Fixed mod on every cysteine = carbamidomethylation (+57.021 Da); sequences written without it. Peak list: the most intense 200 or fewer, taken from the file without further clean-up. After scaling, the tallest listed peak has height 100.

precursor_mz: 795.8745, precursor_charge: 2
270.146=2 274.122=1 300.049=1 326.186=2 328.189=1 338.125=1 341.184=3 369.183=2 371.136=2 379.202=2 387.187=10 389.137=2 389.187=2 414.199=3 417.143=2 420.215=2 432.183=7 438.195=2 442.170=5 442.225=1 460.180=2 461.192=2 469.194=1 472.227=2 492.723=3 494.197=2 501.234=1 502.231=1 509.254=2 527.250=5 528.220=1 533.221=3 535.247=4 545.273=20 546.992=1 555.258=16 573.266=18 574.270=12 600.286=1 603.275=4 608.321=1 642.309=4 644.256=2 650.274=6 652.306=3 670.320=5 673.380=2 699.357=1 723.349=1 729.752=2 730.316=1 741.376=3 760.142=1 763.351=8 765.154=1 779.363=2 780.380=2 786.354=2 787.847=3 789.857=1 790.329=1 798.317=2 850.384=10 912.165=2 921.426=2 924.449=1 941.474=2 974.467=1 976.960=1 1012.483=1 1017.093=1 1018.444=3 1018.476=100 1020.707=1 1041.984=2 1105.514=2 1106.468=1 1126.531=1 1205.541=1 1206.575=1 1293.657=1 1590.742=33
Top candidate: IADSWPASIDDSSAR
Est. probability: 99%
Formula: C67H103N19O26
Error: +1.4 ppm
Explained intensity: 69%
Bonds covered: 8 of 14
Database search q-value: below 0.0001
Order not shown by the fragments: I1-S4, S12-R15
Marked peaks:
y10 1018.476
precursor 1590.742
a5 545.273
b5 573.266
b5-H2O 555.258
b5 13C 574.270
y8 850.384
b4 387.187
y7 763.351
y6 650.274
b6 670.320
y5 535.247
b6-H2O 652.306
internal-ADSW 460.180
b4-H2O 369.183
y4 420.215
b9 941.474
y9 921.426
y10-NH3^2+ 501.234
b7-H2O 723.349
y14-H2O^2+ 730.316

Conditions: The biological source of the sample is Flavobacterium johnsoniae. Sample conditions: medium: CYE medium. Proteins were proteolysed with trypsin. Instrument = timsTOF Pro.